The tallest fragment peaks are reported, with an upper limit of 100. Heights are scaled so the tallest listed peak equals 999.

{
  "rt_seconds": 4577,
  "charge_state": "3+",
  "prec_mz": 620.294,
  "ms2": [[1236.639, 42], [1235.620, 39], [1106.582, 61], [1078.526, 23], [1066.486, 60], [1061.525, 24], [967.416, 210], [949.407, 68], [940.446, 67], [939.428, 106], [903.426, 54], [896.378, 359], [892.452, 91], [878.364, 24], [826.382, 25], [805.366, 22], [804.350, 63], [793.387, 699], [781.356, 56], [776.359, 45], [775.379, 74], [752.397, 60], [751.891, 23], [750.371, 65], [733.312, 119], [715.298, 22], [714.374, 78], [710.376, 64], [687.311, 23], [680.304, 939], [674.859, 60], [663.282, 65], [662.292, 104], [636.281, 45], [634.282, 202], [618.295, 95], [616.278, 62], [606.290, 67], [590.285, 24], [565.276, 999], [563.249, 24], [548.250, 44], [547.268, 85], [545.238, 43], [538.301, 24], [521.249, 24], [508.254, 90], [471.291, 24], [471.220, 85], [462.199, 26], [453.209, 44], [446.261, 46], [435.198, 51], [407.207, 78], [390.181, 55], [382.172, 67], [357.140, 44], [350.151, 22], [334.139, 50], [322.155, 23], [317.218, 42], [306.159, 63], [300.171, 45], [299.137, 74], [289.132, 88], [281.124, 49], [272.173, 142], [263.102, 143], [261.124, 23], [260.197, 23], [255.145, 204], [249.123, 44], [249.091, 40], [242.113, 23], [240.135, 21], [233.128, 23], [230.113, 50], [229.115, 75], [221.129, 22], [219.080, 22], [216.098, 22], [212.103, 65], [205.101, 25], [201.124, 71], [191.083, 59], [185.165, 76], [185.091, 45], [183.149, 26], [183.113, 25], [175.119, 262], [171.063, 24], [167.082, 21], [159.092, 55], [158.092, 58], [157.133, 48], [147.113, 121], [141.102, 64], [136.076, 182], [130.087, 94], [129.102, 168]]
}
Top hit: YPGGSTAFDAVIDGTTMR 0.98
Chemical formula: C80H123N21O28S
Calculated mass: 1857.8567 Da
Intensity explained: 63%
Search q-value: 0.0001
Protein: Uncharacterized protein (DPMN_031324, A0A9D4RH80)
Taxon: Dreissena polymorpha
Stretches of unproven order: Y1-P2, G3-S5
Peak labels: imm(Y) (136.08), y1-NH3 (158.09), y1 (175.12), int(PGG) (212.10), a2 (233.13), b2 (261.12), int(FD) (263.10), y2-NH3 (289.13), int(PGGS) (299.14), y2 (306.16), int(AFD) (334.14), y3-NH3 (390.18), y3 (407.21), b5 (462.20), int(PGGSTA) (471.22), y4 (508.25), b6-H2O (545.24), y5-H2O (547.27), y5-NH3 (548.25), b6 (563.25), y5 (565.28), a7 (606.29), b7-H2O (616.28), b7 (634.28), y6-H2O (662.29), y6-NH3 (663.28), y6 (680.30), y7-H2O (775.38), y7-NH3 (776.36), b8 (781.36), y7 (793.39), b9-H2O (878.36), y8 (892.45), b9 (896.38), b10-H2O (949.41), b10 (967.42), b11 (1066.49), y10 (1078.53)

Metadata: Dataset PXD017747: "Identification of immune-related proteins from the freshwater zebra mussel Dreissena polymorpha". Taxonomy: Dreissena polymorpha. Protein digestion was performed with trypsin. The spectra were recorded on Q Exactive HF.